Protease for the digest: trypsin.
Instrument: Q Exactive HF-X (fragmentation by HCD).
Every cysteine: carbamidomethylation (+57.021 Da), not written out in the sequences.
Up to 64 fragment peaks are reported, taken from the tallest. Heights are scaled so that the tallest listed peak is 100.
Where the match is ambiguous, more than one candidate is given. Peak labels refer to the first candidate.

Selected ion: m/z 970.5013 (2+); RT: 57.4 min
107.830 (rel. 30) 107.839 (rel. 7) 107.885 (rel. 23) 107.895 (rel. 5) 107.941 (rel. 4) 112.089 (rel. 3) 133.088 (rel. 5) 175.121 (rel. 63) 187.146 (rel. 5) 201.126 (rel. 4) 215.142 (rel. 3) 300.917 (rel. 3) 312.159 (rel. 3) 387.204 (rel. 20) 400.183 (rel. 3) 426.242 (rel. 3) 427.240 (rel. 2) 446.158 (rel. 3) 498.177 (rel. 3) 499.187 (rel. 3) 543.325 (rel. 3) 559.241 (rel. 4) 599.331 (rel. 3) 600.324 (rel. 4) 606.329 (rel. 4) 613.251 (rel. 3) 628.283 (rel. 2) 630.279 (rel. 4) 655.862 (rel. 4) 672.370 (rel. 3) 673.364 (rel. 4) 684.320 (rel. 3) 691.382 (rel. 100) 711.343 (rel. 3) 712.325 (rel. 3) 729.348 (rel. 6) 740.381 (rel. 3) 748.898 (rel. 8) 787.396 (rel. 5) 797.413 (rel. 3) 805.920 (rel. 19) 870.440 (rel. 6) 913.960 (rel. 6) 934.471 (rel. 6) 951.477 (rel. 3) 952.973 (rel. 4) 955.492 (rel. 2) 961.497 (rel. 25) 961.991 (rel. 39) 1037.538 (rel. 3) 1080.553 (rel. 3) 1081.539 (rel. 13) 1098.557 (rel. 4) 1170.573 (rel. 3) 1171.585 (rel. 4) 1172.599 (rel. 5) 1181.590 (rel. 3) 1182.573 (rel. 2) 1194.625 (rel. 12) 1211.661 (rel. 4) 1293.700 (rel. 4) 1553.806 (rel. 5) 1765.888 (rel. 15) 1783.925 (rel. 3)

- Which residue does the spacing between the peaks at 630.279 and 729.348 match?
  The interval measures 99.069 and matches valine (V), residue mass 99.068.

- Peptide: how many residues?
  Residues: 16.

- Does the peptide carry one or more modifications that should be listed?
  No reportable modification.

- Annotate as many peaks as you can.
  y1 +R (175.121) | y3 +PD (387.204) | y7 (951.477) | y8 +F (1098.557) | y9 +I (1211.661) | y9^2+ (606.329) | y10^2+ +V (655.862) | y11^2+ +A (691.382) | y12^2+ +D (748.898) | y13^2+ +N (805.920) | y14^2+ +E (870.440) | y15^2+ +S (913.960) | b2 +LS (201.126) | b5 +END (559.241) | b6 +A (630.279) | b7 +V (729.348) | b13 (1553.806) | b15 +PD (1765.888) | y5-H2O (672.370) | y6-NH3 (787.396) | y7-NH3 (934.471) | y8-H2O (1080.553) | y8-NH3 (1081.539) | y9-NH3 (1194.625) | y10-NH3 (1293.700) | y12-NH3^2+ (740.381) | y13-NH3^2+ (797.413) | b3-H2O (312.159) | b6-NH3 (613.251) | b7-H2O (711.343) | b7-NH3 (712.325) | prec-H2O^2+ (961.497) | prec-NH3^2+ (961.991) | int(SEND) (446.158) | imm(R-NH3) (112.089)

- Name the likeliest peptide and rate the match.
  {"LSENDAVIFFNFRPDR": "very strong"}